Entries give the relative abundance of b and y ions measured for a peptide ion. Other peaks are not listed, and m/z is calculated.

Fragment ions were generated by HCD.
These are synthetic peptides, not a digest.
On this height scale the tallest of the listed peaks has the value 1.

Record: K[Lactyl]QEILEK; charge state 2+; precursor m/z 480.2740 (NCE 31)
147.113	1.00 y1
276.155	0.37 y2
329.182	0.54 b2
380.216	0.02 y6^2
389.239	0.25 y3
458.225	0.38 b3
502.324	0.21 y4
571.309	0.32 b4
631.366	0.59 y5
684.393	0.07 b5
759.425	0.26 y6

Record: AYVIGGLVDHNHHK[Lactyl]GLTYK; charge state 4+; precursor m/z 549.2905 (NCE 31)
147.113	0.17 y1
235.108	0.25 b2
261.153	0.02 y6^3
310.176	0.02 y2
334.176	0.03 b3
411.224	0.03 y3
426.219	0.05 b12^3
436.227	0.03 y10^3
459.756	0.03 y7^2
513.274	0.12 b10^2
524.308	0.01 y4
528.285	0.06 y8^2
561.303	0.01 b6
581.329	0.05 y5
583.301	0.06 y15^3
585.307	0.02 y9^2
595.313	0.02 b16^3
620.995	0.04 y16^3
653.836	0.02 y10^2
674.387	0.01 b7
711.350	0.07 y11^2
760.884	0.05 y12^2
781.445	0.01 y6
817.426	0.01 y13^2
845.937	0.01 y14^2
874.447	0.21 y15^2
888.483	1.00 b9
918.504	0.01 y7
930.989	0.03 y16^2
1024.521	0.01 b18^2
1055.563	0.01 y8
1169.606	0.02 y9

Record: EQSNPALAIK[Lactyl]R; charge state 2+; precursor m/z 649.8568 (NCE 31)
175.119	0.42 y1
258.108	0.19 b2
345.140	0.07 b3
375.235	0.24 y2
420.769	0.21 y7^2
459.183	0.02 b4
488.319	0.14 y3
559.356	0.57 y4
585.336	0.04 y10^2
627.273	0.04 b6
672.440	0.31 y5
743.477	0.19 y6
840.530	1.00 y7
924.479	0.03 b9
954.573	0.17 y8
1041.605	0.47 y9

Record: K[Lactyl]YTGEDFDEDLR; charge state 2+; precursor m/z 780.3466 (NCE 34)
175.119	0.40 y1
288.203	0.83 y2
364.187	0.21 b2
403.230	0.10 y3
465.234	0.26 b3
532.273	0.20 y4
647.299	0.08 y5
794.368	0.29 y6
909.395	0.29 y7
1038.438	0.14 y8
1095.459	0.41 y9
1196.507	1.00 y10
1359.570	0.20 y11